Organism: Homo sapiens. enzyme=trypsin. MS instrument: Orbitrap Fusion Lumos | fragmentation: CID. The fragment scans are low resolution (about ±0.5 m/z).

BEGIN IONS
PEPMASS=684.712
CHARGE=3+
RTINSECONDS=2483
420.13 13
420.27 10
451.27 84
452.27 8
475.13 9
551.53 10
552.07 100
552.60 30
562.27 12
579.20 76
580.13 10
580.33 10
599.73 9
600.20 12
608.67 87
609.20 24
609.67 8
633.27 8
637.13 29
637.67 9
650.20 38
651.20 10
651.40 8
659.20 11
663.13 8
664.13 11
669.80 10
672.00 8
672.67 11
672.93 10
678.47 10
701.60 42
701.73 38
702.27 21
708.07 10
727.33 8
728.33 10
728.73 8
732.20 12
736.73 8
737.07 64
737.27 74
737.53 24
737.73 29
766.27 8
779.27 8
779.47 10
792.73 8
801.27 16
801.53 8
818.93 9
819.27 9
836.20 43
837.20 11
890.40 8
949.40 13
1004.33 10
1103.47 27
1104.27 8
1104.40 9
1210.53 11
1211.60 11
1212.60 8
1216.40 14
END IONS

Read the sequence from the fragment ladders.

The uncharged mass of the precursor at m/z 684.712 (3+) is 2051.114 Da.

The y series is read from the C-terminus and starts from water plus a proton (19.018):
y1 451.27: +432.25 = K(+304.21)
y2 579.20: +127.93 = Q
y3 650.20: +71.00 = A
y4 779.47: +129.27 = E
y5 836.20: +56.73 = G
y6 949.40: +113.20 = L/I
Taking the last y ion from MH+ leaves 1102.72 = a gap of unknown composition

b series | from N-terminus | start H+ (1.007):
b1 420.13: +419.12 = D with the terminal +304.21
b? 732.20: +312.07 = a mass that would fit R + R
b? 819.27: +87.07 = S
b? 890.40: +71.13 = A
b? 1004.33: +113.93 = N
b? 1103.47: +99.14 = V
b? 1216.40: +112.93 = L/I

Putting the steps together: [TMTpro]-D<312.07>SANVLGEAQK[TMTpro]. This is not a full sequence. Mass does not tell L from I, so L stands for either.

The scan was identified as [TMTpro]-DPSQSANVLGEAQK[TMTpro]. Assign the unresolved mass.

PSQ accounts for the 312.07 gap (calc. 312.143).
Calculated mass 2051.114 Da; observed 2051.114 Da.

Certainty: firm
Ions assigned: 552.07 b8^2+, 608.67 b9^2+, 451.27 y1, 579.20 y2, 737.27 b12^2+, 836.20 y5, 701.60 b11^2+, 650.20 y3, 637.13 b10^2+, 1103.47 b8, 1216.40 b9, 949.40 y6, 420.13 b1, 732.20 b4, 837.20 y5 isotope, 728.33 b12-H2O^2+, 779.47 y4, 1004.33 b7, 580.13 y2 isotope, 651.20 y3 isotope, 475.13 y6^2+, 819.27 b5, 633.27 y3-NH3, 801.53 b13^2+, 1104.27 b8 isotope, 890.40 b6, 452.27 y1 isotope